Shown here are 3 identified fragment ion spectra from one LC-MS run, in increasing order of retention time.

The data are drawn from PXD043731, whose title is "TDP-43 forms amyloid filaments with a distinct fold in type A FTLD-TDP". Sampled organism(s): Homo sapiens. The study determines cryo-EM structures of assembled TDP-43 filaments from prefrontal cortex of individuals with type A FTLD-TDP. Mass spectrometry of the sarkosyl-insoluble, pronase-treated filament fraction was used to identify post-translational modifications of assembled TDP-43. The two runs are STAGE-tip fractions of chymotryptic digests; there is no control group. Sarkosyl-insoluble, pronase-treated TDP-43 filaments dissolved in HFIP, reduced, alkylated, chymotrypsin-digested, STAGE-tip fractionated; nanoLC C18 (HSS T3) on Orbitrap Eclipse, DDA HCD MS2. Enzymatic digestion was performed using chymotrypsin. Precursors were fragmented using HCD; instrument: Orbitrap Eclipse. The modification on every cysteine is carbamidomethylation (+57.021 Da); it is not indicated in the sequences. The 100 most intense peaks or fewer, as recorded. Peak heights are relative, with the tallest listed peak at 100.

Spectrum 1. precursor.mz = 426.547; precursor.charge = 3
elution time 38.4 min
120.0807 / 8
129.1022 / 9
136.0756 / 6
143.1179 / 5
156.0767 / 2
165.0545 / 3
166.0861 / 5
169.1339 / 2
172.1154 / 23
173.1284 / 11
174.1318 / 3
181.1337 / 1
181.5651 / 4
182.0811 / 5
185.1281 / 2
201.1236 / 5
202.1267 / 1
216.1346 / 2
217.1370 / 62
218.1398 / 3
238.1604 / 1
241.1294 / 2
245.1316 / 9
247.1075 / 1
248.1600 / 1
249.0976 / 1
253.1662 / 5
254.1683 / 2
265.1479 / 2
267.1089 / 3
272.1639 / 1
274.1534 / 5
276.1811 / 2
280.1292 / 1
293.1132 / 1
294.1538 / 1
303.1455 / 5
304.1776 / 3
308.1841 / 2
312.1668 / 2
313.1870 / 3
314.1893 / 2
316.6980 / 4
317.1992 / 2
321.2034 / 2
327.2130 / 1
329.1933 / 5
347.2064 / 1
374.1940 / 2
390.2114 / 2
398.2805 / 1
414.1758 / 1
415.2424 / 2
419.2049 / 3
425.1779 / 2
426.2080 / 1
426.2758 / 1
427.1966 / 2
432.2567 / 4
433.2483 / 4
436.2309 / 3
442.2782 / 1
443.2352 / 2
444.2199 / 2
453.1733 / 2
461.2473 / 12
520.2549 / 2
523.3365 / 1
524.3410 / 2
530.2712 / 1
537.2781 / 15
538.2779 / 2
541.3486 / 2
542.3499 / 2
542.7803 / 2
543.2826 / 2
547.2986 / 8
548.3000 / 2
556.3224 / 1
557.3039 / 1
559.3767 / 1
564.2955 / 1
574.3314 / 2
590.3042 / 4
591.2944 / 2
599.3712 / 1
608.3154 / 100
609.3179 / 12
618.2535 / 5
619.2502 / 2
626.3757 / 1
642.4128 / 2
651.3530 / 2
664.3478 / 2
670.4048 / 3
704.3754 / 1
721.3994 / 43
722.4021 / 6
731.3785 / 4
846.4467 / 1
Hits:
1) RFKDLGEEHF (0.90)
Chemical formula: C58H84N16O17; Calculated monoisotopic mass: 1276.6200 Da; Neutral mass: 1276.619 Da
Peak labels: 166.09 y1, 303.15 y2, 618.25 y5, 304.18 b2, 547.30 b4, 274.15 b4++, 846.45 b7, 414.18 y3-H2O, 415.24 b3-NH3, 530.27 b4-NH3, 265.15 b4-H2O++, 276.18 a2, 120.08 imm. F, 548.30 b4 isotope

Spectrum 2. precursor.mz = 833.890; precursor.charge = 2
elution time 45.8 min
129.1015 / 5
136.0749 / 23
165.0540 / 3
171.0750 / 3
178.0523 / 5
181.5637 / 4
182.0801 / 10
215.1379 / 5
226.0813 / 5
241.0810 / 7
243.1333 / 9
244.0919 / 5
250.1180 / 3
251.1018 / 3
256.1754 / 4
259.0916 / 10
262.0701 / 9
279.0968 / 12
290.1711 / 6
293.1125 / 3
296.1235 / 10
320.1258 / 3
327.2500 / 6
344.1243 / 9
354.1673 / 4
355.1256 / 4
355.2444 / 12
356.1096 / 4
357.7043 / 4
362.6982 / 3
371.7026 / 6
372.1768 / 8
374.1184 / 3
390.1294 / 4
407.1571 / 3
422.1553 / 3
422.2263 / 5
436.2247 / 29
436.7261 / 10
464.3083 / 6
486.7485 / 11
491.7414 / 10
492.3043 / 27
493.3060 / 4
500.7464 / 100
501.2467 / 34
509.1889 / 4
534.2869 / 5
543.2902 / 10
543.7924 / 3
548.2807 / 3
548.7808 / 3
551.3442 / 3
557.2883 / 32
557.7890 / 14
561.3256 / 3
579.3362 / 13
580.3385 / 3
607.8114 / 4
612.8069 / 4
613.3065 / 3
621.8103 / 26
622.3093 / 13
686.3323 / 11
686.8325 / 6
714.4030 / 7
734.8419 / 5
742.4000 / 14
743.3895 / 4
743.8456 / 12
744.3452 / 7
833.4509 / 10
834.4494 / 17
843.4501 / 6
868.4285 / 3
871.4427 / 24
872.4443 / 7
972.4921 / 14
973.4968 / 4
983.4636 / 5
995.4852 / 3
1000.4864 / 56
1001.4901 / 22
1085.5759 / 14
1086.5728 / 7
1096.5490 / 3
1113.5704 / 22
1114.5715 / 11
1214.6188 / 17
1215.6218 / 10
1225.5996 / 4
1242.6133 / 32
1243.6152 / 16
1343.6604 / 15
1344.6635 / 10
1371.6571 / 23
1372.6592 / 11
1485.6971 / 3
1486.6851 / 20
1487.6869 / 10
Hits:
1) RVVHSYEELEENY (0.99)
Chemical formula: C73H107N19O26; Calculated monoisotopic mass: 1665.7635 Da; Neutral mass: 1665.765 Da
Peak labels: 182.08 y1, 296.12 y2, 256.18 b2, 355.24 b3, 492.30 b4, 579.34 b5, 742.40 b6, 371.70 b6++, 871.44 b7, 436.22 b7++, 1000.49 b8, 500.75 b8++, 1113.57 b9, 557.29 b9++, 1242.61 b10, 621.81 b10++, 1371.66 b11, 686.33 b11++, 1485.70 b12, 279.10 y2-NH3, 407.16 y3-H2O, 561.33 b5-H2O, 362.70 b6-H2O++, 983.46 b8-NH3, 491.74 b8-H2O++, 1096.55 b9-NH3, 548.28 b9-H2O++, 548.78 b9-NH3++, 612.81 b10-H2O++, 734.84 b12-NH3++, 327.25 a3, 464.31 a4, 551.34 a5, 714.40 a6, 843.45 a7, 972.49 a8, 1085.58 a9, 1214.62 a10, 1343.66 a11, 215.14 int EL-CO, 226.08 int EN-H2O, 241.08 int EE-H2O, 243.13 int EL, 244.09 int EN, 251.10 int SY, 259.09 int EE, 293.11 int YE, 354.17 int EEL-H2O, 372.18 int EEL, 422.16 int YEE, 509.19 int SYEE, 136.07 imm. Y, 436.73 b7++ isotope, 493.31 b4 isotope, 501.25 b8++ isotope, 557.79 b9++ isotope, 580.34 b5 isotope, 613.31 b10-H2O++ isotope, 622.31 b10++ isotope, 686.83 b11++ isotope, 872.44 b7 isotope, 973.50 a8 isotope, 1001.49 b8 isotope, 1086.57 a9 isotope, 1114.57 b9 isotope, 1215.62 a10 isotope, 1243.62 b10 isotope, 1344.66 a11 isotope, 1372.66 b11 isotope

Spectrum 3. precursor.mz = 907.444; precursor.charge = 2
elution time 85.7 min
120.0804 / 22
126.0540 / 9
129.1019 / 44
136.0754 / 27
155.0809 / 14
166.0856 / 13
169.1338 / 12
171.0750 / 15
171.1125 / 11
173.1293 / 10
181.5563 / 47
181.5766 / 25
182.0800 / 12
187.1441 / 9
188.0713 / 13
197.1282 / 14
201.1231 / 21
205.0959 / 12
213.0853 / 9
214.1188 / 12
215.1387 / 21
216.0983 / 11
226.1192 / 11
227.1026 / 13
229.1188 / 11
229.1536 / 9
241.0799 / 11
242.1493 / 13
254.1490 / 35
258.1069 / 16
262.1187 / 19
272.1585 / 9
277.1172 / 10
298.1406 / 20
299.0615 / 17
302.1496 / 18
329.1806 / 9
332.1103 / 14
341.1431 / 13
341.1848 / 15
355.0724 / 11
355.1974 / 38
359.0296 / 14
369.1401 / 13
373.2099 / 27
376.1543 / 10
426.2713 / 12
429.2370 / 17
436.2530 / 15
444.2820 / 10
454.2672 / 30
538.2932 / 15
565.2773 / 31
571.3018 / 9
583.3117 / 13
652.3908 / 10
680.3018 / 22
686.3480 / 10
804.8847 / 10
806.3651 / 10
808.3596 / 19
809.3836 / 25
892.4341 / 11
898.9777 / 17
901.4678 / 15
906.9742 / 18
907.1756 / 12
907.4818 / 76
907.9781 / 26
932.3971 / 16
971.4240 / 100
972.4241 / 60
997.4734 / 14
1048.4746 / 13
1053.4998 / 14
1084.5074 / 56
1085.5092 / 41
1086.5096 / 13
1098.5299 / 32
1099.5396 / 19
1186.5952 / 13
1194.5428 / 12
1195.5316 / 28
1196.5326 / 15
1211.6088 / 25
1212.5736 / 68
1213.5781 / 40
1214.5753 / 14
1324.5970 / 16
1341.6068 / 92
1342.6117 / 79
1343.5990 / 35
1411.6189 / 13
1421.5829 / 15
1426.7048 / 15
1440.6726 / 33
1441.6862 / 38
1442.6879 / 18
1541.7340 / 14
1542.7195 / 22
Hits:
1) GTLTVEQIYQDRDQF at M+1 (0.99)
Chemical formula: C79H121N21O28; Calculated monoisotopic mass: 1811.8690 Da; Neutral mass: 1812.873 Da (M+1 peak)
Peak labels: 166.09 y1, 565.28 y4, 680.30 y5, 808.36 y6, 971.42 y7, 1084.51 y8, 1212.57 y9, 1341.61 y10, 1440.67 y11, 1541.73 y12, 272.16 b3, 373.21 b4, 277.12 y2-NH3, 1194.54 y9-H2O, 1195.53 y9-NH3, 1324.60 y10-NH3, 254.15 b3-H2O, 355.20 b4-H2O, 454.27 b5-H2O, 583.31 b6-H2O, 173.13 int TV-CO, 187.14 int TL-CO, 197.13 int TL-H2O, 201.12 int TV, 215.14 int TL, 229.12 int VE, 242.15 int QI, 258.11 int EQ, 120.08 imm. F, 136.08 imm. Y, 972.42 y7 isotope, 1085.51 y8 isotope, 1086.51 y8 2nd isotope, 1196.53 y9-NH3 isotope, 1213.58 y9 isotope, 1214.58 y9 2nd isotope, 1342.61 y10 isotope, 1441.69 y11 isotope, 1442.69 y11 2nd isotope